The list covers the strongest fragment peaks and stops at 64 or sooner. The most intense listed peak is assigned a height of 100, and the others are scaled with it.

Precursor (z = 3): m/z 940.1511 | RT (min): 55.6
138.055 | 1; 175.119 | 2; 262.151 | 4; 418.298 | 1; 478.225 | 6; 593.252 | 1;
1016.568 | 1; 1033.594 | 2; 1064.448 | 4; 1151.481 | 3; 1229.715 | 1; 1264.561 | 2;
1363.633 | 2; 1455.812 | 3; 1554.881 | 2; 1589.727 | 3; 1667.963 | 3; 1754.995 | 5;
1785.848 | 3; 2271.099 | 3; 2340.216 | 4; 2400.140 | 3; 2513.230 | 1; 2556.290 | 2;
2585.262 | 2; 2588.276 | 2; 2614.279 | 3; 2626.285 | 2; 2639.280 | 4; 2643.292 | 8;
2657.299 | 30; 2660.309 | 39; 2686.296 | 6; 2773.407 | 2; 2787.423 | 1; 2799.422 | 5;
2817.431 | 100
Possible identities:
1. [TMTpro]-LETTQRPVPEVLSPASSEDSESR	0.99
Backbone bonds with an ion: 11 of 22 | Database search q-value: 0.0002 | Species: Rattus norvegicus | Precursor neutral mass: 2817.431 Da
Identified fragments:
175.12	y1
262.15	y2
418.30	b1
478.23	y4
593.25	y5
1016.57	b6-NH3
1033.59	b6
1064.45	y10
1151.48	y11
1229.72	b8
1264.56	y12
1363.63	y13
1455.81	b10
1554.88	b11
1589.73	y15
1667.96	b12
1755.00	b13
1785.85	y17

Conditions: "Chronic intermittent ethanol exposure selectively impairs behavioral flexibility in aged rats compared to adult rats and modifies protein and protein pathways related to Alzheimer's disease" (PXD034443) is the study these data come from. The sample was obtained from Rattus norvegicus. Conditions of this sample: material: hippocampus; time: aged (70 weeks old at start); tmt mix: ethanol gavage and water gavage rats; fraction: 17. Digestion protease: trypsin. Source instrument: Q Exactive HF.